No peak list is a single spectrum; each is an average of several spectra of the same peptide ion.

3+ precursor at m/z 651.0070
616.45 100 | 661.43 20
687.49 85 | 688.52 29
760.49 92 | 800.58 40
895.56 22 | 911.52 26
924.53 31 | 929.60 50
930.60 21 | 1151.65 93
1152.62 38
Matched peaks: y6 at 616.45; y7 +A at 687.49; y8 +L at 800.58; y9 +E at 929.60; b6 at 661.43; b7 +V at 760.49; b10 +YVE at 1151.65; y9-18 at 911.52; a8 at 895.56; y7 isotope at 688.52; y9 isotope at 930.60; b10 isotope at 1152.62
Leading candidate: RGMQSTVYVELASGVTPR
Reliability: good, 90%
Mods: none
Monoisotopic mass: 1949.9993 Da
Residues the ladder does not order: R1-T6, Y8-V9, S13-R18

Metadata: Sample: Zea mays. Fragmentation was carried out by HCD. Fragment masses are of low resolution, good to about 0.5 m/z.